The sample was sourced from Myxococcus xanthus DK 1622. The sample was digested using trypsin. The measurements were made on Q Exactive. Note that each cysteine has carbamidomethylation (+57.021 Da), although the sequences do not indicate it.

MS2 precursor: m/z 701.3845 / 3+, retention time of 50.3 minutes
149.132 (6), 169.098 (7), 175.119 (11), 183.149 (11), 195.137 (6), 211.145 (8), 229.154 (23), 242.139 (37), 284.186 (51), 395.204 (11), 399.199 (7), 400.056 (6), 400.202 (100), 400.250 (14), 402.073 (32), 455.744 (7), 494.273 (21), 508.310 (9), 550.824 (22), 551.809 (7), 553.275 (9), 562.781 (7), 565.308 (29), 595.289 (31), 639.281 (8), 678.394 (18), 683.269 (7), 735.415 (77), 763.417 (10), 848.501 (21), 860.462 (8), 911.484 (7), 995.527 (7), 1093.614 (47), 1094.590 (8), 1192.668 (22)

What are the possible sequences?
#1 LPATVGSHFVGSTLGIAVGYR (confident, 99%)

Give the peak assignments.
169.098 is internal PA, 175.119 is y1, 183.149 is a2, 211.145 is b2, 395.204 is y3, 455.744 is b9^2, 494.273 is y4, 565.308 is y5, 678.394 is y6, 735.415 is y7, 763.417 is b8, 848.501 is y8, 860.462 is y17^2, 1192.668 is y12

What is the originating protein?
Lipoprotein (MXAN_3957, Q1D5D6), residues 231 to 251.